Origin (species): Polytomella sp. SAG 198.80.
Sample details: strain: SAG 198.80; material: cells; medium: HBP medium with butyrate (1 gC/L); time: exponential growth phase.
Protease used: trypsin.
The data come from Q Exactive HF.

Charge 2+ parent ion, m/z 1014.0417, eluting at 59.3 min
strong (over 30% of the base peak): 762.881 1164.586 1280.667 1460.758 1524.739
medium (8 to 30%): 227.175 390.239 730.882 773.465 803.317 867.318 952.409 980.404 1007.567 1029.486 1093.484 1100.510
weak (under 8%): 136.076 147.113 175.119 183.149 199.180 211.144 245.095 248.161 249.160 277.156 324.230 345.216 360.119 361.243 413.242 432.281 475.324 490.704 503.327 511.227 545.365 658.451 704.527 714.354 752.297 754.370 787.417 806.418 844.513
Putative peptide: LIYLPM(ox)N(deam)GTYADLLALTK [95%]
Modifications: oxidation on M6 and deamidation on N7 | Molecular formula: C94H151N19O28S | Precursor error: -0.4 ppm | Explained intensity: 73% | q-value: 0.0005
Peaks accounted for:
mz,ion
136.08,imm(Y)
147.11,y1
183.15,internal LP-CO
199.18,a2
211.14,internal LP
227.18,b2
245.10,internal PM(ox)
248.16,y2
249.16,internal IY-CO
277.16,internal IY
360.12,internal PM(ox)N(deam)
361.24,y3
390.24,b3
413.24,internal ADLL
432.28,y4
475.32,a4
503.33,b4
545.37,y5
658.45,y6
714.35,y13++
730.88,y14-CH4SO++
754.37,y14-NH3++
762.88,y14++
773.47,y7
844.51,y8
1007.57,y9
1280.67,y12
1460.76,y14-CH4SO
1524.74,y14